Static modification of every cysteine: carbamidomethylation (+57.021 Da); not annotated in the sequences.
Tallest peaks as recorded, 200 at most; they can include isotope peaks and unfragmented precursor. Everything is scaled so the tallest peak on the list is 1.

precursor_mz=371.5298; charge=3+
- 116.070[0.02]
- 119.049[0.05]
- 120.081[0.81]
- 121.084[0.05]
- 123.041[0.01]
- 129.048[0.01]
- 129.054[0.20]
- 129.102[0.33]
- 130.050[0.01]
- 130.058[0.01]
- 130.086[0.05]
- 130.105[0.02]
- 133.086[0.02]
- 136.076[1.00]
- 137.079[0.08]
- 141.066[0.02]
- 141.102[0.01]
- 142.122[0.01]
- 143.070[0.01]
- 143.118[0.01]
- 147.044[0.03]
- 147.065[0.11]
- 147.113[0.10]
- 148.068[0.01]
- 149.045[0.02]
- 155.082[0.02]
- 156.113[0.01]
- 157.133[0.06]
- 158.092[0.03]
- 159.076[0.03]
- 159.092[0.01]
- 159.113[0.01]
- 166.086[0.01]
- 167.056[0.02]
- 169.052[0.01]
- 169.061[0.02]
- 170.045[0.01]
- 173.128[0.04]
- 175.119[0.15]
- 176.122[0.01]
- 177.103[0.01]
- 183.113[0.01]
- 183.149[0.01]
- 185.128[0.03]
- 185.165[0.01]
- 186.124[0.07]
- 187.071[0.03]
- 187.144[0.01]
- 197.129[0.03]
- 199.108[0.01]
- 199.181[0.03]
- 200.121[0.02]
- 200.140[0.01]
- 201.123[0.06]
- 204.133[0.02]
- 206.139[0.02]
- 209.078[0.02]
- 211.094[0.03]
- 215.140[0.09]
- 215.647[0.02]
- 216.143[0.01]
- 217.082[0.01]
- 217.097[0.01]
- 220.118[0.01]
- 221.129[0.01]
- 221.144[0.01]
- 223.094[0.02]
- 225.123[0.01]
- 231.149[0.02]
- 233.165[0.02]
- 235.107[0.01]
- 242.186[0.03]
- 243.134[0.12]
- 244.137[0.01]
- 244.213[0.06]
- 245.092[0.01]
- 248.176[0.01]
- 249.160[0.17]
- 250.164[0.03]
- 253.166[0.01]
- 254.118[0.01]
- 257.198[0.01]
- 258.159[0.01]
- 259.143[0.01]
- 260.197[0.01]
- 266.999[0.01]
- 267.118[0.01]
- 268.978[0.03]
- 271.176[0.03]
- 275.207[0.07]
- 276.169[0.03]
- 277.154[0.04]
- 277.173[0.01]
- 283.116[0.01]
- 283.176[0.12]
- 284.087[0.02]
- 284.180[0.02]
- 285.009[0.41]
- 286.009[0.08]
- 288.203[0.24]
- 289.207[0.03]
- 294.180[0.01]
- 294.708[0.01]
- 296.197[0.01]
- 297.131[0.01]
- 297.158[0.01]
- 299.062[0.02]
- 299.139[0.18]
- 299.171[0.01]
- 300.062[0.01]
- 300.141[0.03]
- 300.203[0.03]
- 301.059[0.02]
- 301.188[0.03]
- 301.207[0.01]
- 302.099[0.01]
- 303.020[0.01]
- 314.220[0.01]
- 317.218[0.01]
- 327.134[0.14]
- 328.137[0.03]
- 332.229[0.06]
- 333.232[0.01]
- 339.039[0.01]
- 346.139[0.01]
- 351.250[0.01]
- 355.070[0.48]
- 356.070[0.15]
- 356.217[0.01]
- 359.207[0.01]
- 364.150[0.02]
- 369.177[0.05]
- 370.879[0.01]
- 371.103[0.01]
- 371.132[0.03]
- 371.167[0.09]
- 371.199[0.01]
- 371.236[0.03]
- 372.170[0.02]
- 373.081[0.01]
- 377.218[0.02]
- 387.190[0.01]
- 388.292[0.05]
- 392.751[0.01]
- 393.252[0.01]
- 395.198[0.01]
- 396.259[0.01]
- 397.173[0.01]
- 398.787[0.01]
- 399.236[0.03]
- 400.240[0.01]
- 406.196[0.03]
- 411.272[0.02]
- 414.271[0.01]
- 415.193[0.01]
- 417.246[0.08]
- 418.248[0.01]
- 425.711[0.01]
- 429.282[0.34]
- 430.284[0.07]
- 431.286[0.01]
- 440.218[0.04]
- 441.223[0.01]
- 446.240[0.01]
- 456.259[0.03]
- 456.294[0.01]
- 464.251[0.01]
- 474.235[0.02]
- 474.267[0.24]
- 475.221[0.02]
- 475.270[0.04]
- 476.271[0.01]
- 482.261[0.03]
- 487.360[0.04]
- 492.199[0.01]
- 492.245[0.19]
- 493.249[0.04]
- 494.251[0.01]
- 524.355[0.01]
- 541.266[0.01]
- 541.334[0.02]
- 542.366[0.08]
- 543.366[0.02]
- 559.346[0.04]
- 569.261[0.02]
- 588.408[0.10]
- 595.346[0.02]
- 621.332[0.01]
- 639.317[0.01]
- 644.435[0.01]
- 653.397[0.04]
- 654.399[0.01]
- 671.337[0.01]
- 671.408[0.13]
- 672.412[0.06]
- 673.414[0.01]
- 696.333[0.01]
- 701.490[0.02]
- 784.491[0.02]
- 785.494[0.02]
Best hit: KFTDFGEIR
Match confidence: secure
Not ruled out: none found
PTMs: none | Monoisotopic mass: 1111.5662 Da | Mass error: +1.2 ppm | Bond coverage: 7 of 8 | From protein: Dynamin-like protein (EHI_052740, C4M3R5) | Position in protein: 87-95 | Organism: Entamoeba histolytica
Fragment ions: imm(F) at 120.081 | y2 at 288.203 | y4 at 474.267 | b4 at 492.245 | y1 at 175.119 | y3 at 417.246 | imm(F) M+1 at 121.084 | y4 M+1 at 475.270 | b4 M+1 at 493.249 | y2 M+1 at 289.207 | y3-H2O at 399.236 | y2-NH3 at 271.176 | y4-H2O at 456.259 | y1-NH3 at 158.092 | b2 at 276.169 | b3 at 377.218 | b4-NH3 at 475.221 | b4-H2O at 474.235 | y3-H2O^2 at 200.121 | int(FTD) at 364.150 | a4 at 464.251 | y3 M+1 at 418.248 | b2 M+1 at 277.173 | b2-H2O at 258.159 | b2-NH3 at 259.143 | a2 at 248.176 | y5 at 621.332 | b4 M+2 at 494.251 | y1 M+1 at 176.122 | b6 at 696.333 | int(FTD-H2O) at 346.139 | b5 at 639.317 | y3-H2O M+1 at 400.240 | b3-H2O at 359.207 | y4 M+2 at 476.271
Likely also present: YYIELPGKK (3+, m/z 370.88): y1 at 147.113 | y2 at 275.207 | b2 at 327.134 | y3 at 332.229 | y4 at 429.282 | b3 at 440.218 | y5 at 542.366 | b4 at 569.261 | y6 at 671.408 | y7 at 784.491

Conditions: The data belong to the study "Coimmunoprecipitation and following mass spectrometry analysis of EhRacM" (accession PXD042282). The sample under study is from Entamoeba histolytica HM-1:IMSS. The sample was digested using trypsin. Acquisition was done on Orbitrap Fusion Lumos.